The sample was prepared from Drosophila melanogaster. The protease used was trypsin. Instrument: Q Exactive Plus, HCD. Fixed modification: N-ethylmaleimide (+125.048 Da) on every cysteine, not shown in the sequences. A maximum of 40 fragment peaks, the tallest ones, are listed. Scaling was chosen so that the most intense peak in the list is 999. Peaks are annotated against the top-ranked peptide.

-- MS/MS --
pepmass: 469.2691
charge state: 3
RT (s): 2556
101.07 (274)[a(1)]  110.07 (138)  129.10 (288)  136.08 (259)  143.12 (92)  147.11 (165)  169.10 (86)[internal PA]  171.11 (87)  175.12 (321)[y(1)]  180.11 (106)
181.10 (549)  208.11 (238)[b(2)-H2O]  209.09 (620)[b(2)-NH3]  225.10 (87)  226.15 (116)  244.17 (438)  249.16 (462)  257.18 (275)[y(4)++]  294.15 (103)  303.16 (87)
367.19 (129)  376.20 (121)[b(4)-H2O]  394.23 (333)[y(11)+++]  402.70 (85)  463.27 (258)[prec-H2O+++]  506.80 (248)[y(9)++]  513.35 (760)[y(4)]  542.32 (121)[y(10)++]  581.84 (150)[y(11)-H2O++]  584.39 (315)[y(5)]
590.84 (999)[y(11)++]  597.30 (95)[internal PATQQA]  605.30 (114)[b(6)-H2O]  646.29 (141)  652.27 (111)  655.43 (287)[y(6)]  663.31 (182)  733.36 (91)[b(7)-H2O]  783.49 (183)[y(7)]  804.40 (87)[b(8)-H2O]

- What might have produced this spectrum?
  QPPATQQAAPLKR
Certainty: 99%
Other candidates: none